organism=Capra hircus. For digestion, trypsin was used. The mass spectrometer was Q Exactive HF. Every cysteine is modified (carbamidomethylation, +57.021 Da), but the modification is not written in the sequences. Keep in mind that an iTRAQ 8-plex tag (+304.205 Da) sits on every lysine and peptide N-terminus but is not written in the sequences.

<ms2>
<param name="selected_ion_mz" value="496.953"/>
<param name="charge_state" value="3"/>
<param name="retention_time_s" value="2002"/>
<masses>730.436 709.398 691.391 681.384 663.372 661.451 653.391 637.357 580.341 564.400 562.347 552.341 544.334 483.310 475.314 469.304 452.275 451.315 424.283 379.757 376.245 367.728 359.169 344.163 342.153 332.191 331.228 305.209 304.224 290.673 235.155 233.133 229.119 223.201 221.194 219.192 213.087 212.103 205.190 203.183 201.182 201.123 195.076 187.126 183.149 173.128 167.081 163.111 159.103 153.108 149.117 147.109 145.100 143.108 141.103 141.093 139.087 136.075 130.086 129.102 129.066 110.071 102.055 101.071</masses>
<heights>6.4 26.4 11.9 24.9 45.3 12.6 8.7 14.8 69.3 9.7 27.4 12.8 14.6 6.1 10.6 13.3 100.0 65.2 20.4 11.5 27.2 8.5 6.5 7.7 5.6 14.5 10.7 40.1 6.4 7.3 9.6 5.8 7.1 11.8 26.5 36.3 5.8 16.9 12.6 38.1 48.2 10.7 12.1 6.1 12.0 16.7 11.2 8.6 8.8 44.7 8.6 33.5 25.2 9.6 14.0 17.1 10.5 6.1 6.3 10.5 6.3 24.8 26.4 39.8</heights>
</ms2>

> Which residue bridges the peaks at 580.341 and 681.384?
Here the gap is 101.043, a match for threonine (T) with its residue mass of 101.048.

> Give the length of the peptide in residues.
Peptide length = 7 residues.

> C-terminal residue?
Lysine (K).

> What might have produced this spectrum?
{"FQTVEEK": "99%"}

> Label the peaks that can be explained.
imm(Q) (101.071) | imm(E) (102.055) | whole tag (305.209) | a1 (424.283) | y1 (451.315) | b1 (452.275) | a2 (552.341) | y2-H2O (562.347) | b2 (580.341) | a3 (653.391) | b3-H2O (663.372) | b3 (681.384) | y3-H2O (691.391) | y3 (709.398)

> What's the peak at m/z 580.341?
m/z 580.341 is identified as b2, representing the first 2 residues (FQ), charge 1+.